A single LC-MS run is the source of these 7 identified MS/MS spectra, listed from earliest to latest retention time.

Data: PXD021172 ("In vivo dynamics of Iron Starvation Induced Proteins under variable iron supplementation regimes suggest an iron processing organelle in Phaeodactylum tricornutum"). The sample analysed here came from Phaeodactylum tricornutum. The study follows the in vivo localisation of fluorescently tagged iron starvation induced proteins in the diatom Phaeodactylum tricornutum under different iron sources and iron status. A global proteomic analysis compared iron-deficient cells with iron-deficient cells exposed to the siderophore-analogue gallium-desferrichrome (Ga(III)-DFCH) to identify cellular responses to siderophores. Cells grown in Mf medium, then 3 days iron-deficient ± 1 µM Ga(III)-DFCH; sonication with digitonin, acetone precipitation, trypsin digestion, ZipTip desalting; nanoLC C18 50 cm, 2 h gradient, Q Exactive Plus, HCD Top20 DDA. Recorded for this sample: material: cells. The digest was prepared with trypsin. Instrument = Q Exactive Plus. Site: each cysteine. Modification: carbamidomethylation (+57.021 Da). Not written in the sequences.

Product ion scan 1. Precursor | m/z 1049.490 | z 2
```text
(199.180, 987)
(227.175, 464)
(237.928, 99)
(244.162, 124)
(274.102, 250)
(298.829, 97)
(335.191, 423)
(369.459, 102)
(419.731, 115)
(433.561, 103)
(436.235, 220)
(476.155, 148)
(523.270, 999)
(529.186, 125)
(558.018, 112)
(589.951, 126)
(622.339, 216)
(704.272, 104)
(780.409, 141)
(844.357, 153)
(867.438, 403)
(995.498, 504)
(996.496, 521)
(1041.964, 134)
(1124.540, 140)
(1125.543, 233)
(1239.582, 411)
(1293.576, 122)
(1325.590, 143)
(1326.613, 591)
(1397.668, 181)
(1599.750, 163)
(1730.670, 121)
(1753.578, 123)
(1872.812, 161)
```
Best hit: IITGDSDASNEGASSAVSTSTK, probability 90%
Calculated mass: 2096.9710 Da | From protein: AAA+ ATPase domain-containing protein (PHATR_28219, B5Y3S3)
Fragment matches:
  199.180 a2
  227.175 b2
  274.102 internal-TGD
  335.191 y3
  436.235 y4
  523.270 y5
  622.339 y6
  780.409 y8
  867.438 y9
  995.498 y11
  996.496 y11 M+1
  1124.540 y12

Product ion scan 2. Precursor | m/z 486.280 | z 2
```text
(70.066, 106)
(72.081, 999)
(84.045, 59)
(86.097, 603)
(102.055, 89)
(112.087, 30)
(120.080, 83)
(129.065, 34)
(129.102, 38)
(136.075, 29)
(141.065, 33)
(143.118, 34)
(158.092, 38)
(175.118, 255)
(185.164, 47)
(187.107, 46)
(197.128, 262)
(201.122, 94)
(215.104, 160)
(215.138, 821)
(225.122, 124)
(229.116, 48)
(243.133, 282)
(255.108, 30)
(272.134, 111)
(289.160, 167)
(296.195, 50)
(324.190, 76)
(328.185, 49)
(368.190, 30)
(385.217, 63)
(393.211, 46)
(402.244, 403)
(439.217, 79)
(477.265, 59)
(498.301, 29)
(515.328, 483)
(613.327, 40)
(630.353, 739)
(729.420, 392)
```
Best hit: ELVDILNR, probability 99%
Calculated mass: 970.5447 Da | From protein: RNA helicase (PHATRDRAFT_17862, B7FQS8)
Fragment matches:
  72.081 Imm-V
  84.045 Imm-E-18
  86.097 Imm-L/I
  102.055 a1
  112.087 Imm-R-17
  158.092 y1-17
  175.118 y1
  201.122 internal-DI-28
  215.138 a2
  225.122 b2-18
  229.116 internal-DI
  243.133 b2
  272.134 y2-17
  289.160 y2
  324.190 b3-18
  328.185 internal-LVD
  385.217 y3-17
  402.244 y3
  439.217 b4-18
  498.301 y4-17
  515.328 y4
  613.327 y5-17
  630.353 y5
  729.420 y6

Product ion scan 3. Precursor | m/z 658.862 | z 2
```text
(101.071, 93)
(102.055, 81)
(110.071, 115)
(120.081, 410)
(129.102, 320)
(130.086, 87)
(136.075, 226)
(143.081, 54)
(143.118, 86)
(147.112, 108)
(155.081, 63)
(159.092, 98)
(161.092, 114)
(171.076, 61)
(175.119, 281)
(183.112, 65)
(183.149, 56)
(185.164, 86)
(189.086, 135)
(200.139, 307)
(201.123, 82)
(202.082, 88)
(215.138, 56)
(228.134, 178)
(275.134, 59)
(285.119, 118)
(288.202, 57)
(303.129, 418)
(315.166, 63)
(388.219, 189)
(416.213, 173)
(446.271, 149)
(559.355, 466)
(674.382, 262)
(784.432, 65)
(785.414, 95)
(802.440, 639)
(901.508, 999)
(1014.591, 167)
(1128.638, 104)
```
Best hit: TSNIVQDLGTLR, probability 99%
Calculated mass: 1315.7096 Da | From protein: Coatomer subunit delta (PTTT1_LOCUS35330, A0A8J9X741)
Fragment matches:
  101.071 Imm-Q
  161.092 a2
  171.076 b2-18
  175.119 y1
  189.086 b2
  200.139 internal-NI-28
  202.082 internal-SN
  215.138 internal-TL
  228.134 internal-NI
  275.134 a3
  285.119 b3-18
  288.202 y2
  303.129 b3
  315.166 internal-SNI
  388.219 a4
  416.213 b4
  446.271 y4
  559.355 y5
  674.382 y6
  784.432 y7-18
  785.414 y7-17
  802.440 y7
  901.508 y8
  1014.591 y9
  1128.638 y10

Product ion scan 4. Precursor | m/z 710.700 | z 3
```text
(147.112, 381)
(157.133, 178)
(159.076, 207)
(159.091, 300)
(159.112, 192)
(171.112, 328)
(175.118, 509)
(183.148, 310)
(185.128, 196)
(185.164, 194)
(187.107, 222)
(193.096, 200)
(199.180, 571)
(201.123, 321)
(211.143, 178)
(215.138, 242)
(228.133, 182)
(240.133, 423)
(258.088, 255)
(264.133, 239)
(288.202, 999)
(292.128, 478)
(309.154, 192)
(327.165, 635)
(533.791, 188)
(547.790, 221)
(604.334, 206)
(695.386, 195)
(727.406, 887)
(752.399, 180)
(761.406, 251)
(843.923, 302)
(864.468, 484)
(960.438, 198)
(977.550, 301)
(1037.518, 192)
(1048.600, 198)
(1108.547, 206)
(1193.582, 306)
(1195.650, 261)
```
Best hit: ASVSVPCSFFALHPQVDLR, probability 99%
Calculated mass: 2129.0728 Da | From protein: Translation initiation factor eIF2B subunit epsilon (PHATRDRAFT_46479, B7G1D3)
Fragment matches:
  157.133 internal-AL-28
  159.076 b2
  159.112 internal-SV-28
  175.118 y1
  185.128 internal-AL
  187.107 internal-SV
  228.133 internal-QV
  240.133 b3-18
  258.088 internal-PC
  288.202 y2
  327.165 b4-18
  727.406 y6
  843.923 y14^2+
  864.468 y7
  977.550 y8
  1195.650 y10

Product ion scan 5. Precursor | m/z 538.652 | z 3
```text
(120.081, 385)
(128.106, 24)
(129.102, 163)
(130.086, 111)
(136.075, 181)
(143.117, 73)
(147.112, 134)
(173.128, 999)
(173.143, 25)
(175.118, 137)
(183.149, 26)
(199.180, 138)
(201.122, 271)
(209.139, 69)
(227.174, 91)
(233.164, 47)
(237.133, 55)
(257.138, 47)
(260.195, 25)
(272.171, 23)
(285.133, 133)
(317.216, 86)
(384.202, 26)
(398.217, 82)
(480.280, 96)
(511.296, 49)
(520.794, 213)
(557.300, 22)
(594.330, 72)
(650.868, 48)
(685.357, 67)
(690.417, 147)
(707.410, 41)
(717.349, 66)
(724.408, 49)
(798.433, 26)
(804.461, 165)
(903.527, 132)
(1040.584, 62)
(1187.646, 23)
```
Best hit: SLILFHVNPLYGLK, probability 99%
Calculated mass: 1612.9341 Da | From protein: Uncharacterized protein (PHATRDRAFT_48533, B7G7K9)
Fragment matches:
  120.081 Imm-F
  129.102 y1-18
  130.086 y1-17
  136.075 Imm-Y
  147.112 y1
  173.128 a2
  199.180 internal-LI-28
  201.122 b2
  209.139 internal-HV-28
  227.174 internal-LI
  237.133 internal-HV
  257.138 internal-FH-28
  260.195 y2
  285.133 internal-FH
  317.216 y3
  384.202 internal-FHV
  398.217 internal-LFH
  480.280 y4
  511.296 b9^2+
  520.794 y9^2+
  594.330 y10^2+
  650.868 y11^2+
  690.417 y6
  707.410 y12^2+
  804.461 y7
  903.527 y8
  1040.584 y9
  1187.646 y10

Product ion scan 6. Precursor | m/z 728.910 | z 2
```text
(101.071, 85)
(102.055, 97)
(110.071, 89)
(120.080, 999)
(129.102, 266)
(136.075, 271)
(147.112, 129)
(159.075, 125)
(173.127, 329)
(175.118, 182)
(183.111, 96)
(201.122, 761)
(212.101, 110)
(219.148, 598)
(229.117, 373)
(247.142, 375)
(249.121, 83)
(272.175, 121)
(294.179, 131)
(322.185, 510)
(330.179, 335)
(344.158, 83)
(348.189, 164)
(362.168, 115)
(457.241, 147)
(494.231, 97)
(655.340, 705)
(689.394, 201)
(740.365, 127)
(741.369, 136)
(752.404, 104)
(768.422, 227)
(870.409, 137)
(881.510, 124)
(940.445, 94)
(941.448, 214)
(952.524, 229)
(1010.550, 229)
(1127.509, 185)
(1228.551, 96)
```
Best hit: VFTVEILPTYFK, probability 99%
Calculated mass: 1455.8014 Da | From protein: HSF-type DNA-binding domain-containing protein (PTTT1_LOCUS49265, A0A8J9X819)
Fragment matches:
  102.055 Imm-E
  120.080 Imm-F
  129.102 y1-18
  136.075 Imm-Y
  147.112 y1
  173.127 internal-TV-28
  183.111 internal-TV-18
  201.122 internal-TV
  219.148 a2
  229.117 internal-VE
  247.142 b2
  249.121 internal-FT
  294.179 y2
  330.179 b3-18
  344.158 internal-PTY-18
  348.189 b3
  362.168 internal-PTY
  457.241 y3
  655.340 y5
  768.422 y6
  881.510 y7
  1010.550 y8

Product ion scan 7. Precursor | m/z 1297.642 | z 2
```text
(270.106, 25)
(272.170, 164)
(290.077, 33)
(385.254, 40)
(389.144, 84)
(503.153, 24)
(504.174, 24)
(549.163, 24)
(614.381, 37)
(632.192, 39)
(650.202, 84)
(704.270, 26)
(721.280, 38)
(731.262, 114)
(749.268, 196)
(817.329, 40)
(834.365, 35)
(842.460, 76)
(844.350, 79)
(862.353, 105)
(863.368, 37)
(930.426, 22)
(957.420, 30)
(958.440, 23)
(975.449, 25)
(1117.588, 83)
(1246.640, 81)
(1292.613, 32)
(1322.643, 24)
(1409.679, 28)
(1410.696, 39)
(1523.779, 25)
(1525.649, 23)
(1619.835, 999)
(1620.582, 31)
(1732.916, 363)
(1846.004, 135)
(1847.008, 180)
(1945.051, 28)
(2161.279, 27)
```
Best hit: TGSDCEVILPLYEQFGASIEIPR, probability 90%
Calculated mass: 2593.2734 Da | From protein: Glutamine amidotransferase type-2 domain-containing protein (PTTT1_LOCUS26511, A0A8J9TNN8)
Fragment matches:
  272.170 y2
  290.077 internal-CE
  385.254 y3
  389.144 internal-CEV
  503.153 b5-18
  504.174 internal-DCEV
  632.192 b6-18
  650.202 b6
  721.280 a7
  731.262 b7-18
  749.268 b7
  834.365 a8
  842.460 y8
  844.350 b8-18
  862.353 b8
  957.420 b9-18
  975.449 b9
  1117.588 y10
  1246.640 y11
  1409.679 y12
  1619.835 y14
  1732.916 y15
  1846.004 y16
  1847.008 y16 M+1
  1945.051 y17